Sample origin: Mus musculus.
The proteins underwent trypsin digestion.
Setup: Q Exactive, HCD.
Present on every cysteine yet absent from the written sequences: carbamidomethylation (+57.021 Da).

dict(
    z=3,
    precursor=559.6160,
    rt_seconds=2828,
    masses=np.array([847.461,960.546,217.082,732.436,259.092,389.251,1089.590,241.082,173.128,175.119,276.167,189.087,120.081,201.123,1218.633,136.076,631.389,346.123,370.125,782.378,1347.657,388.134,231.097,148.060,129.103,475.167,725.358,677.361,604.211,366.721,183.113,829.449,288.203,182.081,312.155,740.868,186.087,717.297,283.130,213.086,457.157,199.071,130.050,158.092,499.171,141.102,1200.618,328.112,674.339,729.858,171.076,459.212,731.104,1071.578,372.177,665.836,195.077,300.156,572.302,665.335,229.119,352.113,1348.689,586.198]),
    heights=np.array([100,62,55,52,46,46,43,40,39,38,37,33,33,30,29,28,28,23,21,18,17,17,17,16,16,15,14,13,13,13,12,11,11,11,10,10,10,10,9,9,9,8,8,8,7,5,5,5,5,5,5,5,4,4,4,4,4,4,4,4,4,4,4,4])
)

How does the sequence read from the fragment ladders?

Precursor: m/z 559.6160; charge: 3+; neutral mass: 1675.826 Da.

The y ions, taken from the C-terminus, build up from water plus a proton (19.018):
y1 175.119: +156.101 = R
y2 276.167: +101.048 = T
y3 389.251: +113.084 = L/I
y? 631.389: +242.138 = possibly E + L/I, or K + N (order not shown)
y? 732.436: +101.047 = T
y? 847.461: +115.025 = D
y? 960.546: +113.085 = L/I
y? 1089.590: +129.044 = E
y? 1218.633: +129.043 = E
Last y -> MH+ (whole peptide): 458.20 = an unresolved gap

Beginning at a proton (1.007), read the b ions from the N-terminus:
b2 201.123: +200.116 = possibly L/I + S, or T + V (order not shown)
b4 459.212: +258.089 = maybe E + E
b6 717.297: +258.085 = maybe E + E

Result: <200.116><258.089>EELDT<242.138>LTR, incomplete where a mass is shown. Mass does not tell L from I, so L stands for either.

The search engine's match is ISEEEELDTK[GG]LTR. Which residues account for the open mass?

IS accounts for the 200.116 gap (calc. 200.116).
EE accounts for the 258.089 gap (calc. 258.085).
K[GG] accounts for the 242.138 gap (calc. 242.138).
The whole peptide comes to 1675.826 Da, against 1675.826 measured.

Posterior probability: 99%
What each peak is: y6 847.46 | y7 960.55 | internal SE 217.08 | y5 732.44 | internal EE 259.09 | y3 389.25 | y8 1089.59 | internal EE-H2O 241.08 | a2 173.13 | y1 175.12 | y2 276.17 | internal SE-CO 189.09 | b2 201.12 | y9 1218.63 | y4 631.39 | internal SEE 346.12 | internal EEE-H2O 370.13 | y12²⁺ 782.38 | internal EEE 388.13 | internal EE-CO 231.10 | internal SEEE 475.17 | y5²⁺ 366.72 | b2-H2O 183.11 | y6-H2O 829.45 | b3-H2O 312.16 | b6 717.30 | internal SE-H2O 199.07 | y1-NH3 158.09 | y9-H2O 1200.62 | internal SEE-H2O 328.11 | y10²⁺ 674.34 | y11-H2O²⁺ 729.86 | b4 459.21 | y8-H2O 1071.58 | internal EEL 372.18 | y10-H2O²⁺ isotope 665.84 | internal LDTK[GG] 572.30 | y10-H2O²⁺ 665.34 | internal LD 229.12